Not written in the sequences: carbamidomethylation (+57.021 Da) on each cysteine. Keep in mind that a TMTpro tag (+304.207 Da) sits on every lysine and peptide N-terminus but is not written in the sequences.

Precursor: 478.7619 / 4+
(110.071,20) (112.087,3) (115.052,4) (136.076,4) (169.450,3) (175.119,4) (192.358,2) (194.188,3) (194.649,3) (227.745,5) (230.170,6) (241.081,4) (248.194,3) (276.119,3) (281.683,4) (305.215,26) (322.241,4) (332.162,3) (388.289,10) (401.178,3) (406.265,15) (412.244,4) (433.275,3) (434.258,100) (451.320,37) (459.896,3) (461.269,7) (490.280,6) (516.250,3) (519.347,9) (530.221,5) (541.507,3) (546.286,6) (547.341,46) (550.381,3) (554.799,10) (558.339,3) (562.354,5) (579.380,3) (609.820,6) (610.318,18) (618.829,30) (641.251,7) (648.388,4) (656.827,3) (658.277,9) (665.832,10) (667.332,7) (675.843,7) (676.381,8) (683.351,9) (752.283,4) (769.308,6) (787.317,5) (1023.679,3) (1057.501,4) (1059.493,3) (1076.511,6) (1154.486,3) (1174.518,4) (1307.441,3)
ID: ELEQEREDQK
Probability correct: 0.99
PTMs: only the fixed ones
Chemical formula: C68[13C]14H136N18[15N]4O29
Calculated mass: 1911.0195 Da
Share of listed intensity explained: 66%
Protein match: Survival of motor neuron-related-splicing factor 30 (SMNDC1, O75940)
Taxon: Homo sapiens
Observed mass: 1911.018 Da
Order not shown by the fragments: R6-E7
Identified fragments: immonium R-NH3 (112.09), y2-NH3^2 (281.68), tag ion (305.22), RED internal (401.18), a1 (406.27), b1 (434.26), y1 (451.32), y5^2 (490.28), a2 (519.35), ERED internal (530.22), y6-NH3^2 (546.29), b2 (547.34), y6^2 (554.80), y2-NH3 (562.35), y2 (579.38), b7^2 (609.82), y7-NH3^2 (610.32), y7^2 (618.83), a3 (648.39), b8^2 (667.33), b3 (676.38), y8^2 (683.35)

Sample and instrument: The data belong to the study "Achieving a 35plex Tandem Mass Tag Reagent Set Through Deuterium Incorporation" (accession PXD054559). The analysed material came from Homo sapiens. The proteins were cleaved with trypsin. Fragmentation | HCD.